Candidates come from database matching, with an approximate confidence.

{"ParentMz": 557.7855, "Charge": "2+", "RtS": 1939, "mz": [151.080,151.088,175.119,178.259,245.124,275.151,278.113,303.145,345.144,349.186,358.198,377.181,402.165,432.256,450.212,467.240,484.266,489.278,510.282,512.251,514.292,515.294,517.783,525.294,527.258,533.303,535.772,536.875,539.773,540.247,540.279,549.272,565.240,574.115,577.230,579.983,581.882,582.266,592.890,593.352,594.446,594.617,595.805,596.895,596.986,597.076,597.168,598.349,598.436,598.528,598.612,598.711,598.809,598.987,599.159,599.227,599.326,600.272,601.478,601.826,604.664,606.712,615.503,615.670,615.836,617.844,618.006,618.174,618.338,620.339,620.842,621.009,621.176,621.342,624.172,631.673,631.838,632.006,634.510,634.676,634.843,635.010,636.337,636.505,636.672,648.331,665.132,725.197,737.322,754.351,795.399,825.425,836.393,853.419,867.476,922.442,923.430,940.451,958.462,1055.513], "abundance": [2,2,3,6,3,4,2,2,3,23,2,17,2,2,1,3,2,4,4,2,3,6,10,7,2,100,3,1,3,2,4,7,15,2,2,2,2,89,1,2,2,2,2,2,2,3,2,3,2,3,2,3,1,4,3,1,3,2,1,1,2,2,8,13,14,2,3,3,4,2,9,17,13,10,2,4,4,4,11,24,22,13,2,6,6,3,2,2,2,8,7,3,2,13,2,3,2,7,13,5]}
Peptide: RYFDTAVSR
Chance of being right: 99%
Next best: none in contention
PTMs: none; Formula: C49H75N15O15; Monoisotopic mass: 1113.5567 Da; Mass error: -0.2 ppm; Share of listed intensity explained: 44%; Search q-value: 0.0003; Organism: Homo sapiens; Neutral mass: 1113.556 Da; Residues the ladder does not order: none
Marked peaks: y1+ (175.119), y2-NH3+ (245.124), b2-NH3+ (303.145), y4+ (432.256), b3-NH3+ (450.212), b3+ (467.240), y5-H2O+ (515.294), y5+ (533.303), p-NH3++ (549.272), b4-NH3+ (565.240), b4+ (582.266), y6+ (648.331), b6-NH3+ (737.322), b6+ (754.351), y7+ (795.399), a7+ (825.425), b7-NH3+ (836.393), b7+ (853.419), b8-H2O+ (922.442), b8-NH3+ (923.430), b8+ (940.451), y8+ (958.462)

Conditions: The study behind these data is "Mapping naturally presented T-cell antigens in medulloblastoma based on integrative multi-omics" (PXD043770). Sample from Homo sapiens. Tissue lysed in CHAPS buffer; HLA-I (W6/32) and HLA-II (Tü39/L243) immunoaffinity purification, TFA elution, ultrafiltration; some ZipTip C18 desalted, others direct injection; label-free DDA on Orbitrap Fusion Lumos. Conditions of this sample: material: brain tumor tissue; clinical group: medulloblastoma; extract: HLA class I immunoprecipitation (W6/32). Peptides analyzed as is, no protease digest. Instrument: Orbitrap Fusion Lumos; fragmentation: CID.